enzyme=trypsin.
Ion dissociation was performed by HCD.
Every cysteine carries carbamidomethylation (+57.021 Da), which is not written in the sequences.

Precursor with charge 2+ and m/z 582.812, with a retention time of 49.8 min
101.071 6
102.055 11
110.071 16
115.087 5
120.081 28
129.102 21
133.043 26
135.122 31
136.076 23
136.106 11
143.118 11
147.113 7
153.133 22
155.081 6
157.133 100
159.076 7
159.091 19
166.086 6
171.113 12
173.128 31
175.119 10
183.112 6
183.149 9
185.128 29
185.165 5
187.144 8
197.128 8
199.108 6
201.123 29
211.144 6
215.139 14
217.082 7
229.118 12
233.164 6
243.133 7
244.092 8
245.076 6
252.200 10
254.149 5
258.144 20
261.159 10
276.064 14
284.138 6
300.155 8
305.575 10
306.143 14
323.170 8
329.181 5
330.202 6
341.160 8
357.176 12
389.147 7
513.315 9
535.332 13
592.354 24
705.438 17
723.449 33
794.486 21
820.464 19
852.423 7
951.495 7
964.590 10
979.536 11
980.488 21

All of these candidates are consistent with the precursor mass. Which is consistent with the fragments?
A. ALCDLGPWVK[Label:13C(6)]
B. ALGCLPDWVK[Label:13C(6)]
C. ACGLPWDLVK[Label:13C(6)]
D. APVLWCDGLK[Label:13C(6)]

Result: A, ALCDLGPWVK[Label:13C(6)]. A count of matched b and y ions gives 8 for A, 4 for B, 2 for C and 1 for D.

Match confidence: confident, 99%
Ions assigned: 133.043 Imm-C(cam), 135.122 y1-H2O, 136.106 y1-NH3, 153.133 y1, 157.133 a2, 159.091 Imm-W, 185.128 b2, 252.200 y2, 341.160 internal-GPW, 389.147 internal-LCD, 535.332 y4, 592.354 y5, 705.438 y6, 820.464 y7, 980.488 y8